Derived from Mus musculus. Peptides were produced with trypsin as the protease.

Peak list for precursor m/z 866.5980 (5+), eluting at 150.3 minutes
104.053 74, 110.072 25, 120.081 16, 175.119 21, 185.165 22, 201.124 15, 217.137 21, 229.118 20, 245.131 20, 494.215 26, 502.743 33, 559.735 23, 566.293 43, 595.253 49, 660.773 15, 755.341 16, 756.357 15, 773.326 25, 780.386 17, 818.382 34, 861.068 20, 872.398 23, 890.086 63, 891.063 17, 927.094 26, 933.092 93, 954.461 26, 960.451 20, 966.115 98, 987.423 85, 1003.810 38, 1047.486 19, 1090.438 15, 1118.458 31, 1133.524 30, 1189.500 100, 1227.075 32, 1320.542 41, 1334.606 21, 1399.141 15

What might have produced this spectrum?
ELHDMFVDMAMLVESQGEMIDRIEYNVEHSVDYVER (prob. 98%)

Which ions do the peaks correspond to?
104.053 -> immonium M; 110.072 -> immonium H; 120.081 -> immonium F; 175.119 -> y1; 201.124 -> int(VE-CO); 217.137 -> int(ML-CO); 229.118 -> int(VE); 245.131 -> int(ML); 494.215 -> b8++; 502.743 -> y8++; 559.735 -> b9++; 566.293 -> y4; 595.253 -> b10++; 660.773 -> b11++; 756.357 -> y18+++; 773.326 -> b6; 780.386 -> y6; 818.382 -> y20+++; 861.068 -> y21+++; 872.398 -> b7; 890.086 -> y22+++; 933.092 -> y23+++; 954.461 -> y15++; 966.115 -> y24+++; 987.423 -> b8; 1003.810 -> y25+++; 1047.486 -> y26+++; 1118.458 -> b9; 1133.524 -> y9; 1189.500 -> b10; 1227.075 -> y20++; 1320.542 -> b11; 1334.606 -> y22++; 1399.141 -> y23++

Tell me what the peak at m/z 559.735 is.
Identity of m/z 559.735: b9++ - the first 9 residues (ELHDMFVDM), charge 2+.

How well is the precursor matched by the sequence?
The theoretical value, m/z 866.5980, yields a relative error of 0.0 ppm.

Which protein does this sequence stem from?
Syntaxin-1B (Stx1b, P61264), residues 210 to 245.